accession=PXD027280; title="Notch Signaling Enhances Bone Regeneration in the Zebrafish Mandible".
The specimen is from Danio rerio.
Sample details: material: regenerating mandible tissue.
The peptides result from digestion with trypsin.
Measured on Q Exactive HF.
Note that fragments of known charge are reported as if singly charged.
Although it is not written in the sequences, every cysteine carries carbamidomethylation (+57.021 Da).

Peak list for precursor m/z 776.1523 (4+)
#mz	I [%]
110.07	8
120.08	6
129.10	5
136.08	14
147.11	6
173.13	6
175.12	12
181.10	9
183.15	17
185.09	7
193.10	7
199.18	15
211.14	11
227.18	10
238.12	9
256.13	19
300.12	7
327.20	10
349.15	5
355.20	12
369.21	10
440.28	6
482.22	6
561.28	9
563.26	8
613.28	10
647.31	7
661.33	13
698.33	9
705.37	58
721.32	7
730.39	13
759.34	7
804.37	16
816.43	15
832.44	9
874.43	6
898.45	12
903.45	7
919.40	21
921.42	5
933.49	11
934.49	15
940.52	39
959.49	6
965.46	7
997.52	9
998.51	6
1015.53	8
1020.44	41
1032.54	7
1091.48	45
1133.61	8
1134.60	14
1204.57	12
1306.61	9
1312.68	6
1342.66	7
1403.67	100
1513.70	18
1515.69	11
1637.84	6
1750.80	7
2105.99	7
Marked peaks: immonium H (110.07), y1+ (175.12), a2+ (199.18), b2+ (227.18), y6+ (561.28), y7+ (698.33), y9+ (898.45), y18++ (934.49), y10+ (997.52), y16+ (1637.84)
Peptide call: ILLDQGQEHTVETPHGVLHVTVHGSGNAR (prob. 90%)
PTMs: none
Mass error: -0.0 ppm
Bond coverage: 8 of 28
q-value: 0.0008
Protein's organism: Danio rerio
Observed mass: 3100.580 Da
Order taken from the database: L3-V11, E12-T13, P14-H19, T21-V22, G24-A28